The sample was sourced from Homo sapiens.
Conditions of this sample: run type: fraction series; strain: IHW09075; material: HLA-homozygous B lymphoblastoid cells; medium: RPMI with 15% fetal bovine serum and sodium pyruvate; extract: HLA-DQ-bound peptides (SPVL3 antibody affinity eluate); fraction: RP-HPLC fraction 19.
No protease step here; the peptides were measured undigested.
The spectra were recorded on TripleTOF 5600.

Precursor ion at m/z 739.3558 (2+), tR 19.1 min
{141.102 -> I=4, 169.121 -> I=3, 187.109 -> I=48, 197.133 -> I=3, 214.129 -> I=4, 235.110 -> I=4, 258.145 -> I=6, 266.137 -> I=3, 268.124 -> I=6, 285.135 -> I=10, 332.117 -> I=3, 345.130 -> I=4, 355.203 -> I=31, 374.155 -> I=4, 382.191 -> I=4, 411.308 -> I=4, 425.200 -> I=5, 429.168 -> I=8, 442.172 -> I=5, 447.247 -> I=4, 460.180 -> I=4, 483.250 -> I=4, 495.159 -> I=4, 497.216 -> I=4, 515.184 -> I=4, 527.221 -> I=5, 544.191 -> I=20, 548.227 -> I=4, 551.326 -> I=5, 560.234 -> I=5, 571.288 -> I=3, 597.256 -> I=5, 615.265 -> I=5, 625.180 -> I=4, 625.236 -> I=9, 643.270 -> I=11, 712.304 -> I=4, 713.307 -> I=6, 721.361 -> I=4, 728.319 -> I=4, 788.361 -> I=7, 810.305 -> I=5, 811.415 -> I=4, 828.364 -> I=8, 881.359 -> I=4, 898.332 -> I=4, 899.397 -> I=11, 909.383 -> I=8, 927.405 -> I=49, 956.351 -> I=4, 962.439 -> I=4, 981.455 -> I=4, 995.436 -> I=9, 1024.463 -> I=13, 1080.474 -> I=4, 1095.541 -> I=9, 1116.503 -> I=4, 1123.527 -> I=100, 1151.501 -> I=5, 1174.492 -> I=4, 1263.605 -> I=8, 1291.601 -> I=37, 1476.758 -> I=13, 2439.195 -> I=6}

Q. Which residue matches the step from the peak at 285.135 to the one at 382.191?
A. That is a gap of 97.056, so it matches proline (P) (residue mass 97.053).

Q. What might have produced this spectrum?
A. FHPDTDDVPVPAPA (prob. 0.99)

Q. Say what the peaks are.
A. b10 at 1123.527 | b8 at 927.405 | y2 at 187.109 | b12 at 1291.601 | y4 at 355.203 | PDTDD internal at 544.191 | b9 at 1024.463 | PDTDDV internal at 643.270 | a8 at 899.397 | b2 at 285.135 | b8-H2O at 909.383 | PDTD internal at 429.168 | a12 at 1263.605 | b6 at 713.307 | y3 at 258.145 | b7-H2O at 810.305 | y6 at 551.326 | y10 at 981.455 | b3 at 382.191 | b4 at 497.216 | DTD internal at 332.117 | VP internal at 197.133

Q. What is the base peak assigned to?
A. Peak at m/z 1123.527, assigned b10: the first 10 residues (FHPDTDDVPV), charge 1+.